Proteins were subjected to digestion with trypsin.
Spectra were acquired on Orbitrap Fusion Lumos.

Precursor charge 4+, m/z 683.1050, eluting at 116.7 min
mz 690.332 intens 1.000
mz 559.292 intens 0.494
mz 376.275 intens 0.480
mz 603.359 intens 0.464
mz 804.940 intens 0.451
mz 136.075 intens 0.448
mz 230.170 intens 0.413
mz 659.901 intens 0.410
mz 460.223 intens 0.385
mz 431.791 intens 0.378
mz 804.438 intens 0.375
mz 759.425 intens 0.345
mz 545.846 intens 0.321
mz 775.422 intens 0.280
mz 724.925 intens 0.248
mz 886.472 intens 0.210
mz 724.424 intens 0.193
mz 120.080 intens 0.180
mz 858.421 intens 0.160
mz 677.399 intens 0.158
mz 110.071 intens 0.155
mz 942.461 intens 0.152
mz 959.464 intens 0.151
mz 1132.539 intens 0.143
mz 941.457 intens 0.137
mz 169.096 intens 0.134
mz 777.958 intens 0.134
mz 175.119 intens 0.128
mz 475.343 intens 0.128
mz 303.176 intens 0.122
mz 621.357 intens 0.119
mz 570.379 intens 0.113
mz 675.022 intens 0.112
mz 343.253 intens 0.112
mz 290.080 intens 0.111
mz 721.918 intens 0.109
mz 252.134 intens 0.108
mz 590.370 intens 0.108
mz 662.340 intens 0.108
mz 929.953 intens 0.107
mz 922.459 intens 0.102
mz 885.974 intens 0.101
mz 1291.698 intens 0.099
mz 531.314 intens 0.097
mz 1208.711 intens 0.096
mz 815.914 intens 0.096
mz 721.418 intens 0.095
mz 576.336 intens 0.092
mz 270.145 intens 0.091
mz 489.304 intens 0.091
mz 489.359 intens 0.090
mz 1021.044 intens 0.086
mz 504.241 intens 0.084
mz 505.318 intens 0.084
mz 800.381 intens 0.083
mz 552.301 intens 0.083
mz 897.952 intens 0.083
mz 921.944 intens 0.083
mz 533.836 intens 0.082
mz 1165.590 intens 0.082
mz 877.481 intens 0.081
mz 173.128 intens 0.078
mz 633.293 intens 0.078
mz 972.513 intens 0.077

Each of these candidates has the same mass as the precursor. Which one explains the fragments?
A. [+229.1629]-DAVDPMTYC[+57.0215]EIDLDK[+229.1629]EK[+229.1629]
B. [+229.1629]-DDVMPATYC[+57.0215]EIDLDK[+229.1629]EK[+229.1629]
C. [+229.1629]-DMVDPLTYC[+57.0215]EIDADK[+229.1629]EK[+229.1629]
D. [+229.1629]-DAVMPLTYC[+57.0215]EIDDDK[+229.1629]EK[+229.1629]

B
Matching b and y ions: 12 for A, 15 for B, 5 for C and 4 for D.

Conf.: secure, 99%
Peak identities:
690.332	b(4)
559.292	b(3)
376.275	y(1)
603.359	y(6)^2
804.940	y(9)^2 M+1
136.075	imm(Y)
230.170	cleaved tag
659.901	y(7)^2
460.223	b(2)
431.791	y(3)^2
804.438	y(9)^2
545.846	y(5)^2
724.925	y(8)^2 M+1
886.472	y(10)^2 M+1
724.424	y(8)^2
858.421	b(6)
942.461	b(7)-H2O M+1
959.464	b(7)
941.457	b(7)-H2O
169.096	internal PA
290.080	internal C[+57.0215]E
252.134	internal PAT-H2O
662.340	a(4)
885.974	y(10)^2
270.145	internal PAT
489.304	y(4)^2
505.318	y(2)